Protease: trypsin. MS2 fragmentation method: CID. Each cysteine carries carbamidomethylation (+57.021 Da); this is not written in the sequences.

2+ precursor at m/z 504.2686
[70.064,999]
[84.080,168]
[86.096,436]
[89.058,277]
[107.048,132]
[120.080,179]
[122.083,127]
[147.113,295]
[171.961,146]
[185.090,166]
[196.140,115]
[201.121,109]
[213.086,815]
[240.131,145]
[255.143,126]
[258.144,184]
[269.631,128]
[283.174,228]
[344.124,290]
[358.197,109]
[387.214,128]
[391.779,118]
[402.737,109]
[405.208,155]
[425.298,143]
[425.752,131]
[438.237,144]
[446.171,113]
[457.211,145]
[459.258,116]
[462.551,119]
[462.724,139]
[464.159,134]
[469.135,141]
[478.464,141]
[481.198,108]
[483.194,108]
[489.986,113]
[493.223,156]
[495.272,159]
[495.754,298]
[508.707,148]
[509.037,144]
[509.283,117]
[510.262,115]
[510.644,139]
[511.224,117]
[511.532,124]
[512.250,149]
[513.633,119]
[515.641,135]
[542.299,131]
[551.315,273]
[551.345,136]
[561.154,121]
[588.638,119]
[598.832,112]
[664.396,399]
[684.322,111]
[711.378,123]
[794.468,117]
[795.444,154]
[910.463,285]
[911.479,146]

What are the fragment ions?
147.113 [y1 +K], 438.237 [y3 +YQ], 551.315 [y4 +L], 664.396 [y5 +I], 795.444 [y6 +M], 910.463 [y7 +D], 213.086 [b2 +PD], 344.124 [b3 +M], 457.211 [b4 +I], 258.144 [y2-NH3], 185.090 [a2], 495.754 [precursor-NH3²⁺], 405.208 [internal LYQ], 70.064 [immonium P], 84.080 [immonium K-NH3], 86.096 [immonium L/I]

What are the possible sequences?
PDMILYQK
Match confidence: 99%

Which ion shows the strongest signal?
Ion: immonium P. m/z: 70.064. Corresponds to the immonium ion of proline.

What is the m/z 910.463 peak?
m/z: 910.463 | Ion: y7 | Description: the last 7 residues (DMILYQK), charge 1+